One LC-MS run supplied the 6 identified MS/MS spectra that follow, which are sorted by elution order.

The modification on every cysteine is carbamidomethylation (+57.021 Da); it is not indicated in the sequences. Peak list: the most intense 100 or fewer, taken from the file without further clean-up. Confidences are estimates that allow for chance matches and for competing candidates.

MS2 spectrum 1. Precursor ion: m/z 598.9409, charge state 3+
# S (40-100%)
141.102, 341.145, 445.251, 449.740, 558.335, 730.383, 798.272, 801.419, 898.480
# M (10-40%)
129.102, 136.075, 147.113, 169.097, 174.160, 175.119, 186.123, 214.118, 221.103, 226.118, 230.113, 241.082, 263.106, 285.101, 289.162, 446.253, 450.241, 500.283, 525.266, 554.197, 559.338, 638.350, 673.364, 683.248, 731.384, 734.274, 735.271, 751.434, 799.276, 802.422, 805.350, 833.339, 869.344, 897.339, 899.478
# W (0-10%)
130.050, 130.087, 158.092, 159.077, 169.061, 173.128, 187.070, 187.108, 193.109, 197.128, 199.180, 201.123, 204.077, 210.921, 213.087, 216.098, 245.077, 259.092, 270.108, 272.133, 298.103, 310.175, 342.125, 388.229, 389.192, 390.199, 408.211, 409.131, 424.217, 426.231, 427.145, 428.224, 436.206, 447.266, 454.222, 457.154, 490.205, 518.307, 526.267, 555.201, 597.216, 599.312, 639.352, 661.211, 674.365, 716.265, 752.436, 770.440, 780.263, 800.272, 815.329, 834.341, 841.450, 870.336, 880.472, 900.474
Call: HM[+15.9949]GPDEDVPAGDIGVGGR
Chance of being right: 0.99
Alternative assignments: -
Elemental formula: C73H115N23O28S; Calculated mass: 1793.8003 Da; Explained intensity: 73%; Bonds covered: 14 of 17
Identified fragments: y1 +R (175.119); y3 +GG (289.162); y4 +V (388.229); y5 +G (445.251); y6 +I (558.335); y7 +D (673.364); y8 +G (730.383); y9 +A (801.419); y10 +P (898.480); y10(2+) (449.740); b2 +HM[+15.9949] (285.101); b3 +G (342.125); b5 +PD (554.197); b6 +E (683.248); b7 +D (798.272); b8 +V (897.339); y1-17 (158.092); y3-17 (272.133); y5-17 (428.224); b2-64 (221.103); b5-64 (490.205); b7-64 (734.274); b7-18 (780.263); b8-64 (833.339); a8 (869.344); PA-28 internal (141.102); PA internal (169.097); VP internal (197.128); PD internal (213.087); GVG internal (214.118); PAG internal (226.118); DE internal (245.077); GPD internal (270.108); PAGD internal (341.145); PAGDI internal (454.222); PDED internal (457.154); y5 13C (446.253); y10(2+) 13C (450.241); b5 13C (555.201); y6 13C (559.338); y7 13C (674.365); y8 13C (731.384); b7-64 13C (735.271); b7 13C (799.276); b7 13C2 (800.272); y9 13C (802.422); b8-64 13C (834.341); a8 13C (870.336); y10 13C (899.478); y10 13C2 (900.474)

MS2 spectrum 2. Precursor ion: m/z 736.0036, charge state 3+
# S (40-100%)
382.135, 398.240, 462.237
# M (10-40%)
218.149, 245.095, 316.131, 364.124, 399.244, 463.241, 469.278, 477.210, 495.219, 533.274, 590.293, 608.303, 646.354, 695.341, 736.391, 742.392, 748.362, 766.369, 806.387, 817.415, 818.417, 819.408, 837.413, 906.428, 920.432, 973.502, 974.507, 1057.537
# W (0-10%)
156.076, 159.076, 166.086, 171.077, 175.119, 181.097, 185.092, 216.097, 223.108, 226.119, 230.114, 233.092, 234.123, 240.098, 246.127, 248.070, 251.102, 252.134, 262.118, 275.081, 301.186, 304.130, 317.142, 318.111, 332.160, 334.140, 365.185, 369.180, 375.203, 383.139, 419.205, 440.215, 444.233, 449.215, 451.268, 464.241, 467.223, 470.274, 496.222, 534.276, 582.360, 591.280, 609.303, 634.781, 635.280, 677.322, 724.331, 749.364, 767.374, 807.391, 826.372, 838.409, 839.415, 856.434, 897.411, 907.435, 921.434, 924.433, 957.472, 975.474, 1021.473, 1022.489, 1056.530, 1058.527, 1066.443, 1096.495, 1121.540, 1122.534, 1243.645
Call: EDHIISAASCTTNCLAPM[+15.9949]AK
Chance of being right: 0.99
Alternative assignments: -
Elemental formula: C89H148N26O33S3; Calculated mass: 2204.9864 Da; Explained intensity: 76%; Bonds covered: 16 of 19
Identified fragments: y2 +AK (218.149); y3 +M[+15.9949] (365.185); y4 +P (462.237); y5 +A (533.274); y6 +L (646.354); y7 +C (806.387); y8 +N (920.432); y9 +T (1021.473); y10 +T (1122.534); b3 +EDH (382.135); b4 +I (495.219); b5 +I (608.303); b6 +S (695.341); b7 +A (766.369); b8 +A (837.413); b8(2+) (419.205); b9 +S (924.433); y3-64 (301.186); y4-64 (398.240); y4-18 (444.233); y4-17(2+) (223.108); y5-64 (469.278); y6-64 (582.360); y7-64 (742.392); y8-64 (856.434); y9-64 (957.472); y10-64 (1058.527); b3-18 (364.124); b4-18 (477.210); b5-18 (590.293); b6-18 (677.322); b7-18 (748.362); b8-18 (819.408); b9-18 (906.428); b12-18(2+) (634.781); a4 (467.223); SA internal (159.076); TN internal (216.097); SAA internal (230.114); PM[+15.9949] internal (245.095); SC internal (248.070); NC internal (275.081); APM[+15.9949] internal (316.131); TTN internal (317.142); HIIS internal (451.268); b3 13C (383.139); y4-64 13C (399.244); y4 13C (463.241); y4 13C2 (464.241); y5-64 13C (470.274); b4 13C (496.222); y5 13C (534.276); b5 13C (609.303); b7-18 13C (749.364); b7 13C (767.374); y7 13C (807.391); b8 13C (838.409); b8 13C2 (839.415); b9-18 13C (907.435); y8 13C (921.434); y9 13C (1022.489)

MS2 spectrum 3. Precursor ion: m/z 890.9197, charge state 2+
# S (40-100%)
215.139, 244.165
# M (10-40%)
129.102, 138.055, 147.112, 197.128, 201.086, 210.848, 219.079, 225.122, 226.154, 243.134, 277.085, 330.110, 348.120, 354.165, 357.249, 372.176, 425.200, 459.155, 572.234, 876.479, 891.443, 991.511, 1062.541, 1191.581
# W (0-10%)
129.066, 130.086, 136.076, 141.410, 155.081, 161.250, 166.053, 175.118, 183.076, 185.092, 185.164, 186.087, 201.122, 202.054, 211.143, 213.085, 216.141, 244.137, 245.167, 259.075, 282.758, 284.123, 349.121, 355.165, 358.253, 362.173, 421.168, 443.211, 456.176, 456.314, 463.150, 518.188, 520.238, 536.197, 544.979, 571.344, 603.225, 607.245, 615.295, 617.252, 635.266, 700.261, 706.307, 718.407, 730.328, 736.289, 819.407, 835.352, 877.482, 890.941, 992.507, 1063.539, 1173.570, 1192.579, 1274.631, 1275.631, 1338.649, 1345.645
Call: EIEAM[+15.9949]EADGTFDVLPK
Chance of being right: 0.99
Alternative assignments: -
Elemental formula: C77H121N17O29S; Calculated mass: 1779.8237 Da; Explained intensity: 75%; Bonds covered: 13 of 15
Identified fragments: y1 +K (147.112); y2 +P (244.165); y3 +L (357.249); y4 +V (456.314); y5 +D (571.344); y6 +F (718.407); y8 +GT (876.479); y9 +D (991.511); y10 +A (1062.541); y11 +E (1191.581); b2 +EI (243.134); b3 +E (372.176); b4 +A (443.211); y1-18 (129.102); y1-17 (130.086); y2-18 (226.154); y11-18 (1173.570); y12-64 (1274.631); y13-64 (1345.645); b2-18 (225.122); b3-18 (354.165); b4-18 (425.200); b5-18 (572.234); a2 (215.139); EA-18 internal (183.076); EA internal (201.086); LP internal (211.143); AM[+15.9949] internal (219.079); M[+15.9949]E-18 internal (259.075); M[+15.9949]E internal (277.085); EAM[+15.9949]-18 internal (330.110); EAM[+15.9949] internal (348.120); FDV internal (362.173); DGTF internal (421.168); M[+15.9949]EAD internal (463.150); a2 13C (216.141); b2 13C (244.137); y2 13C (245.167); EAM[+15.9949] internal 13C (349.121); b3-18 13C (355.165); y3 13C (358.253); y8 13C (877.482); y9 13C (992.507); y10 13C (1063.539); y11 13C (1192.579); y12-64 13C (1275.631)

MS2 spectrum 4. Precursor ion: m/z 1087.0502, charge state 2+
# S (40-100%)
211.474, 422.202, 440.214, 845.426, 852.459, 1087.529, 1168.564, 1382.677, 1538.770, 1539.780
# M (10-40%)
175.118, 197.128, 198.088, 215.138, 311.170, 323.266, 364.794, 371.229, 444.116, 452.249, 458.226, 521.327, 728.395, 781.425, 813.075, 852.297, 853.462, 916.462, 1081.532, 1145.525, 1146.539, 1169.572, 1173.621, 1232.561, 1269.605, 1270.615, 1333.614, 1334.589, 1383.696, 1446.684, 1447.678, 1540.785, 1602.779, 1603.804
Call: EINTIGVLTSGGDAPGM[+15.9949]NAAIR
Chance of being right: 0.90
Alternative assignments: -
Elemental formula: C90H153N27O33S; Calculated mass: 2172.0845 Da; Explained intensity: 71%; Bonds covered: 9 of 21
Identified fragments: y1 +R (175.118); y8 (845.426); y9 +A (916.462); y12 +GGD (1145.525); y13 +S (1232.561); y14 +T (1333.614); y15 +L (1446.684); y17 +GV (1602.779); b4 (458.226); y8-64 (781.425); y9-64 (852.459); y12-64 (1081.532); y13-64 (1168.564); y14-64 (1269.605); y15-64 (1382.677); y17-64 (1538.770); b4-18 (440.214); a2 (215.138); TIGV internal (371.229); y9-64 13C (853.462); y12 13C (1146.539); y13-64 13C (1169.572); y14-64 13C (1270.615); y15-64 13C (1383.696); y15 13C (1447.678); y17-64 13C (1539.780); y17-64 13C2 (1540.785); y17 13C (1603.804)

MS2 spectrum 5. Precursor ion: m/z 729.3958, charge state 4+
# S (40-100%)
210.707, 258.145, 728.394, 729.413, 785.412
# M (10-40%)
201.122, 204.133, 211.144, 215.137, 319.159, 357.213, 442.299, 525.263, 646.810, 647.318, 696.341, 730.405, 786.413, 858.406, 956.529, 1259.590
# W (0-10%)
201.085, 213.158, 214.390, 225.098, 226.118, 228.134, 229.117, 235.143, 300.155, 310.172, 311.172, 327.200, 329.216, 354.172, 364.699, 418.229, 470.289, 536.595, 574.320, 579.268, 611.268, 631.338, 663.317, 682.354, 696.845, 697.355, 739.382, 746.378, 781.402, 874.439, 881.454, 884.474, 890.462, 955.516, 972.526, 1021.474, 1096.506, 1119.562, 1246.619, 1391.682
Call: SGIVLPGQAQEKPQQAEVVAVGPGGVVDGK
Chance of being right: 0.90
Alternative assignments: -
Elemental formula: C127H212N36O42; Calculated mass: 2913.5560 Da; Explained intensity: 49%; Bonds covered: 14 of 29
Identified fragments: y2 +GK (204.133); y3 +D (319.159); y4 +V (418.229); y6 +GV (574.320); y7 +G (631.338); y8(2+) +P (364.699); y9 +G (785.412); y10 +V (884.474); y11 +A (955.516); b3 +SGI (258.145); b4 +V (357.213); b5 +L (470.289); b15(2+) (781.402); b17(2+) +AE (881.454); a4 (329.216); a5 (442.299); AE internal (201.085); EV-28 internal (201.122); LP internal (211.144); IV internal (213.158); PQ internal (226.118); AVG internal (228.134); EV internal (229.117); AEV internal (300.155); VGPG internal (311.172); VAVG internal (327.200); PQQ internal (354.172); PGGVVD internal (525.263); PGQAQE internal (611.268); y9 13C (786.413); y11 13C (956.529)

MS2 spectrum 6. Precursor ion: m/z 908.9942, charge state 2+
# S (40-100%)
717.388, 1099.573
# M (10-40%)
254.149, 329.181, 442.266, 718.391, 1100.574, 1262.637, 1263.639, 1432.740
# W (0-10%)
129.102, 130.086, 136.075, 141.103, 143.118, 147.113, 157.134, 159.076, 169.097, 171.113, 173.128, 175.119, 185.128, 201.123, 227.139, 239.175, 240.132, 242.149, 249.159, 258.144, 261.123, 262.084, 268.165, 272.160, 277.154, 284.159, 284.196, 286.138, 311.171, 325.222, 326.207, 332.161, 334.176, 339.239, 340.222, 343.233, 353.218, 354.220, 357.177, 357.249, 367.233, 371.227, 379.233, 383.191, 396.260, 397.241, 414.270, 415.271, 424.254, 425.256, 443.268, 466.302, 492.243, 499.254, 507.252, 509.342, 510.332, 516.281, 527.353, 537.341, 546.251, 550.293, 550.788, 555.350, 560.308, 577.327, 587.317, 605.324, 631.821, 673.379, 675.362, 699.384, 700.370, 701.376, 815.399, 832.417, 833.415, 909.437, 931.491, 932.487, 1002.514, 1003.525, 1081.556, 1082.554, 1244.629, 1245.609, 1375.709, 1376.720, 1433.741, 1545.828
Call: IASLGIYPAVDPLGSTSR
Chance of being right: 0.99
Alternative assignments: -
Elemental formula: C81H133N21O26; Calculated mass: 1815.9731 Da; Explained intensity: 85%; Bonds covered: 12 of 17
Identified fragments: y1 +R (175.119); y5 (507.252); y7 +PL (717.388); y8 +D (832.417); y9 +V (931.491); y10 +A (1002.514); y11 +P (1099.573); y11(2+) (550.293); y12 +Y (1262.637); y12(2+) (631.821); y13 +I (1375.709); y14 +G (1432.740); y15 +L (1545.828); b2 +IA (185.128); b3 +S (272.160); b5 +LG (442.266); b6 +I (555.350); y7-18 (699.384); y11-18 (1081.556); y12-18 (1244.629); y12-17 (1245.609); b3-18 (254.149); b4-18 (367.233); b5-18 (424.254); b6-18 (537.341); a2 (157.134); a5 (414.270); a6 (527.353); PA-28 internal (141.103); LG-28 internal (143.118); AS internal (159.076); PA internal (169.097); LG internal (171.113); SL-28 internal (173.128); SL internal (201.123); SLG-18 internal (240.132); IY-28 internal (249.159); SLG internal (258.144); YP internal (261.123); PAV internal (268.165); IY internal (277.154); LGI internal (284.196); AVD internal (286.138); ASLG internal (329.181); YPA internal (332.161); GIY internal (334.176); SLGI internal (371.227); PAVD internal (383.191); imm Y (136.075); a5 13C (415.271); b5-18 13C (425.256); b5 13C (443.268); y11(2+) 13C (550.788); y7 13C (718.391); y8 13C (833.415); y9 13C (932.487); y10 13C (1003.525); y11-18 13C (1082.554); y11 13C (1100.574); y12 13C (1263.639); y13 13C (1376.720); y14 13C (1433.741)

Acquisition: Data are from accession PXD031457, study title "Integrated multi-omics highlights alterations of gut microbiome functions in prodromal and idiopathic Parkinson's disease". Recorded for this sample: organism: human gut metagenome; material: feces. The digesting enzyme was trypsin. Source instrument: Q Exactive HF.